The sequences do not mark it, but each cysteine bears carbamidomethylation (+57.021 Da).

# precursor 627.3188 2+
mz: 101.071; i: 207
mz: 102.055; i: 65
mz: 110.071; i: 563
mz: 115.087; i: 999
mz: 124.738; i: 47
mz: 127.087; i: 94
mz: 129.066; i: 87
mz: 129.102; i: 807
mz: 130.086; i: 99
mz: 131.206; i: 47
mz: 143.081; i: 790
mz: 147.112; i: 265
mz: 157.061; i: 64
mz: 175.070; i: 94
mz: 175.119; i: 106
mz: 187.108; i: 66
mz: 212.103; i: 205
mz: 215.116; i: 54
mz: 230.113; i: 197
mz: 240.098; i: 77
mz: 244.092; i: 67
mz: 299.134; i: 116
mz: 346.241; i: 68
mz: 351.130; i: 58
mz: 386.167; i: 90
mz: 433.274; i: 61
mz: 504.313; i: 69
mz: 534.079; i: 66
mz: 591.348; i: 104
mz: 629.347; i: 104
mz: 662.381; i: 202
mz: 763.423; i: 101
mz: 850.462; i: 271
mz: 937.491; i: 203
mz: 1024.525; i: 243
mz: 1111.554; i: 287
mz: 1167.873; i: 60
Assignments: 147.112 is y_1; 346.241 is y_3; 433.274 is y_4; 504.313 is y_5; 591.348 is y_6; 662.381 is y_7; 763.423 is y_8; 850.462 is y_9; 937.491 is y_10; 1024.525 is y_11; 1111.554 is y_12; 143.081 is b_1; 230.113 is b_2; 129.102 is y_1-H2O; 130.086 is y_1-NH3; 212.103 is b_2-H2O; 299.134 is b_3-H2O; 386.167 is b_4-H2O; 115.087 is a_1; 157.061 is int(SS-H2O); 175.070 is int(SS)
Peptide call: [Carbamyl]-VSSSSTASASAKK (near certain, 99%)
Modifications: carbamylation on the N-terminus | Chemical formula: C49H88N16O22 | Calculated monoisotopic mass: 1252.6259 Da | Precursor error: -2.3 ppm | Matched intensity: 75% | Backbone bonds with an ion: 11 of 12 | From protein: Hydroxyacyl-coenzyme A dehydrogenase, mitochondrial (HADH, Q16836)

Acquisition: The sample under study is from Homo sapiens. The method of fragmentation was HCD.